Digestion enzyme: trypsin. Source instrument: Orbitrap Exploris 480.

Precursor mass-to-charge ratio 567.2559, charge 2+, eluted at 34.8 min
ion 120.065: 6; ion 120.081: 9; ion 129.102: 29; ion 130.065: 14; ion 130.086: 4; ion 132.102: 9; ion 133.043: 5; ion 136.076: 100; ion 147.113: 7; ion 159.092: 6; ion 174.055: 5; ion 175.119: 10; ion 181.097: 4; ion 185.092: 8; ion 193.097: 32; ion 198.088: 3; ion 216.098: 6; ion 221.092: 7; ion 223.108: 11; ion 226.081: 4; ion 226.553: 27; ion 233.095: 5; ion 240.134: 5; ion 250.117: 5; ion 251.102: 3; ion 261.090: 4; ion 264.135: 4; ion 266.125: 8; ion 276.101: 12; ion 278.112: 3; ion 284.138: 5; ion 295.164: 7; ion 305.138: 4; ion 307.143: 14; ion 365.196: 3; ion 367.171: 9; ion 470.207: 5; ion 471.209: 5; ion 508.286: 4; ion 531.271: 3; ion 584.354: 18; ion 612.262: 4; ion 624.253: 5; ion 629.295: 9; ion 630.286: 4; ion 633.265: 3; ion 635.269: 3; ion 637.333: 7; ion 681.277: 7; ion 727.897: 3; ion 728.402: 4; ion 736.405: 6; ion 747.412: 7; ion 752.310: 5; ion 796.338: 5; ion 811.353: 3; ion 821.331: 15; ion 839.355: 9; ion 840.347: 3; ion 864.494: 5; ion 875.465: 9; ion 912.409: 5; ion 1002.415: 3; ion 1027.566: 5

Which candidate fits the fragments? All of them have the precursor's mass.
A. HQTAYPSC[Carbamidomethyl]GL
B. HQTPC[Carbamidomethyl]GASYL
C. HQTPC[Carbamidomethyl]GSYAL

Option B. Compare the matched b and y ions: 4 for A, 9 for B and 6 for C.

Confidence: 99%
Peak identities:
136.076 immonium Y
821.331 b8-H2O
367.171 b3
132.102 y1
839.355 b8
266.125 b2
681.277 b6
295.164 y2
216.098 int GAS
133.043 immonium C(cam)
624.253 b5
752.310 b7
1002.415 b9
198.088 int GAS-H2O
811.353 a8